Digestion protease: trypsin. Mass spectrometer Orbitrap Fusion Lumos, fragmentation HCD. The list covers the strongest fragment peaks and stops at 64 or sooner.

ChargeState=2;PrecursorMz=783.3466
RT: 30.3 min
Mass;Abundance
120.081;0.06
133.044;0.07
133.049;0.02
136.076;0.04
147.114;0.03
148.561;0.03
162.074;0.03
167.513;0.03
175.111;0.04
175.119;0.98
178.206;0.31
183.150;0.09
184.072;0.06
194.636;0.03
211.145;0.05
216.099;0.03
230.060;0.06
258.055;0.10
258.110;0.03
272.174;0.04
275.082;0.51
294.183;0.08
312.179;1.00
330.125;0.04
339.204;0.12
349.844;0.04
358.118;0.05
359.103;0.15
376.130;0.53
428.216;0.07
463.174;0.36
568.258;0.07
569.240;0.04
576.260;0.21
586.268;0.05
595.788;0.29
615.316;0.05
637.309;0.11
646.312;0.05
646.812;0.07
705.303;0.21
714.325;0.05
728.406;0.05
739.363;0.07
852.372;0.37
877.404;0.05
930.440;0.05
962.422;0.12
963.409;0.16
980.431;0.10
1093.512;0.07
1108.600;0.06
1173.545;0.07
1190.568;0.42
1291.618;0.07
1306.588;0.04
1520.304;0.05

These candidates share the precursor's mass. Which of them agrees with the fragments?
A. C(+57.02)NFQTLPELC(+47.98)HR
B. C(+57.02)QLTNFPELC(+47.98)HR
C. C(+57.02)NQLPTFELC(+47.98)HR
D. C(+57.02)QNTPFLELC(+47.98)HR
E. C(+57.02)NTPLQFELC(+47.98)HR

Chosen: E (C(+57.02)NTPLQFELC(+47.98)HR). Count of matched b and y ions: 8 for A, 5 for B, 10 for C, 5 for D and 16 for E.

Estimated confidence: strong
Annotation: 120.08: imm(F); 133.04: a1; 175.12: y1; 183.15: PL-CO internal; 211.15: PL internal; 216.10: NT internal; 258.06: b2-NH3; 275.08: b2; 312.18: y2; 339.20: PLQ internal; 358.12: b3-H2O; 359.10: b3-NH3; 376.13: b3; 463.17: y3; 568.26: b5-H2O; 569.24: b5-NH3; 576.26: y4; 586.27: b5; 595.79: y9(2+); 615.32: PLQFE internal; 637.31: y10-H2O(2+); 646.31: y10(2+); 646.81: y10(2+) M+1; 705.30: y5; 714.33: b6; 728.41: PLQFEL internal; 852.37: y6; 962.42: y7-H2O; 963.41: y7-NH3; 980.43: y7; 1093.51: y8; 1173.55: y9-NH3; 1190.57: y9; 1291.62: y10